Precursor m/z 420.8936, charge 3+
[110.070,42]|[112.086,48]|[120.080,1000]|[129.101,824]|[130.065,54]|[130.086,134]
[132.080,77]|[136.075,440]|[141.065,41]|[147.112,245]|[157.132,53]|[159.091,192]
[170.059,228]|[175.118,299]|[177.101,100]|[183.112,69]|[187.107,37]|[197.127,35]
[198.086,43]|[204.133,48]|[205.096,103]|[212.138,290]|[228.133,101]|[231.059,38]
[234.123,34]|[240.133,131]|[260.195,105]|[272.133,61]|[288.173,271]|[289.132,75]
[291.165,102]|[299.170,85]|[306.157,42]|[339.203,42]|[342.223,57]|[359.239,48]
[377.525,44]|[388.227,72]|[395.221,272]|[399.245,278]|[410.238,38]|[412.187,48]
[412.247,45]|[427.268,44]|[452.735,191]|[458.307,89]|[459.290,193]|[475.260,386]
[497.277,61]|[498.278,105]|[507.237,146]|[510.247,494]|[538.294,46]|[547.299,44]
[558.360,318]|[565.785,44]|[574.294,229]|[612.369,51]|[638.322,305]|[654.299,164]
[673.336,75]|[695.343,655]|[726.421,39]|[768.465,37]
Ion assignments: y1 (175.118), y4^2 (288.173), y6^2 (395.221), y7^2 (452.735), y8^2 (510.247), y9^2 (574.294), y5-NH3 (673.336), y9-NH3^2 (565.785), b3-H2O (339.203), Imm-R-NH3 (112.086)
Proposed sequence: LKDDVDMLRR
Estimated probability: 99%
Molecular formula: C52H93N17O17S
Calculated monoisotopic mass: 1259.6656 Da
Error: -5.3 ppm
Bonds covered: 6 of 9
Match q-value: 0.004
Organism: Homo sapiens
Measured neutral mass: 1259.659 Da
Stretches of unproven order: V5-D6, M7-R9
Likely co-fragmented peptide: FGYSVNR, 2+, precursor 421.71. Ions: b2 (205.096), y3 (388.227), y4 (475.260), y5 (638.322), y6 (695.343)

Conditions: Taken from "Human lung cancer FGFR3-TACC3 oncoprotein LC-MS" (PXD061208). Taxonomy: Homo sapiens. Conditions of this sample: strain: A549; material: cell lysate immunoprecipitate; extract: anti-FLAG immunoprecipitation. Digestion was done with trypsin. The spectra come from Orbitrap Exploris 480, and fragmentation was by HCD.